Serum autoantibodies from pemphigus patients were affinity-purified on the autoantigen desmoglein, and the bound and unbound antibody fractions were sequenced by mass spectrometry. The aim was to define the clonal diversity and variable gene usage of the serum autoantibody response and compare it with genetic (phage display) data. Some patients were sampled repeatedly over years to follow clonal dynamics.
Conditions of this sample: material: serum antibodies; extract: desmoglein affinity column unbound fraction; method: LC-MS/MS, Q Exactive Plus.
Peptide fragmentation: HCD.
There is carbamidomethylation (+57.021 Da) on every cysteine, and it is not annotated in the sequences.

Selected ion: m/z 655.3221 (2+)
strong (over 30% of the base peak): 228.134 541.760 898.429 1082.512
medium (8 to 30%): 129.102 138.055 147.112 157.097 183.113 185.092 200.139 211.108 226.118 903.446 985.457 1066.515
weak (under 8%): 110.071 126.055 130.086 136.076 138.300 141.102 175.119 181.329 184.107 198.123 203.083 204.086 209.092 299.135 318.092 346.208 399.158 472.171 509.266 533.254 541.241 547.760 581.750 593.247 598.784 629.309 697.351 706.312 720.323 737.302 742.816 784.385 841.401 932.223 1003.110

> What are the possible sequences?
INPSGGSTSYAQK
Posterior probability: 99%

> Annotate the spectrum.
y1-18 (129.102), y1-17 (130.086), immonium Y (136.076), y1 (147.112), PS-28 internal (157.097), PS internal (185.092), a2 (200.139), b2-17 (211.108), b2 (228.134), NPS internal (299.135), y3 (346.208), y4 (509.266), y11^2+ (541.760), y12^2+ (598.784), y6 (697.351), y7 (784.385), y8 (841.401), y9 (898.429), y10 (985.457), y11 (1082.512)

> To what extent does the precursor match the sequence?
The computed m/z is 655.3228; the error is therefore -1.0 ppm.

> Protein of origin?
Immunoglobulin heavy variable 1-46 (IGHV1-46, P01743), residues 70 to 82.

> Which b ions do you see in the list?
b2.

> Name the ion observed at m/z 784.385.
Ion y7 is the peak at m/z 784.385: the last 7 residues (STSYAQK), charge 1+.